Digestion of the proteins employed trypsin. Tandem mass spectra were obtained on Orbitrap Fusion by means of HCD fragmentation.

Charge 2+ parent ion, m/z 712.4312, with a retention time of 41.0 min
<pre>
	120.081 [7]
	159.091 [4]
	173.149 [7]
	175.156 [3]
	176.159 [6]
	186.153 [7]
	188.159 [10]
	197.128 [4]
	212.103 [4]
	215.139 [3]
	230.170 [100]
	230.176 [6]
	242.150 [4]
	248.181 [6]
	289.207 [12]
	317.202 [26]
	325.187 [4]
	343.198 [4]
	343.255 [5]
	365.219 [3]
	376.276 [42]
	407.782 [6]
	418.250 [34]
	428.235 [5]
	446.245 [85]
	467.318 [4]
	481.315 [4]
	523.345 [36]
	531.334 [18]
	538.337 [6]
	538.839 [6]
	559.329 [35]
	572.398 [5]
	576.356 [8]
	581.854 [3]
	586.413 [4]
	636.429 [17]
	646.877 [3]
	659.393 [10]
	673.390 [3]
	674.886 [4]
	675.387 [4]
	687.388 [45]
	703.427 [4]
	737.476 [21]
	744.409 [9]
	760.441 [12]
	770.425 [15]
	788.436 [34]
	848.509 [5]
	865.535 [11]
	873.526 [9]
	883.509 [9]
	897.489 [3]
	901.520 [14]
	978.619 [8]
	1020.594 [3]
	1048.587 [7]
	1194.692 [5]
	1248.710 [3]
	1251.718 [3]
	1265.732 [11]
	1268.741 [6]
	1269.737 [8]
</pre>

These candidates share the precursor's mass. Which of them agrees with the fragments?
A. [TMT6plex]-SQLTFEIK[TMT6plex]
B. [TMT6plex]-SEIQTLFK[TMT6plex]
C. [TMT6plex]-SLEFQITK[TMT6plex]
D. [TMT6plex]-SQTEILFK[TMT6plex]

[TMT6plex]-SEIQTLFK[TMT6plex] (B). Matches (b and y ions) = 4 for A, 13 for B, 5 for C and 7 for D.

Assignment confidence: very strong
Fragment matches:
- immonium F, 120.081
- internal TL-18, 197.128
- internal TL, 215.139
- whole tag, 230.170
- internal IQ, 242.150
- a1, 289.207
- b1, 317.202
- internal IQT-18, 325.187
- internal IQT, 343.198
- y1, 376.276
- a2, 418.250
- b2-18, 428.235
- b2, 446.245
- y2, 523.345
- a3, 531.334
- b3, 559.329
- y3, 636.429
- a4, 659.393
- b4, 687.388
- precursor-18^2, 703.427
- y4, 737.476
- a5, 760.441
- b5-18, 770.425
- b5, 788.436
- y5-17, 848.509
- y5, 865.535
- a6, 873.526
- b6-18, 883.509
- b6, 901.520
- y6, 978.619
- a7, 1020.594
- b7, 1048.587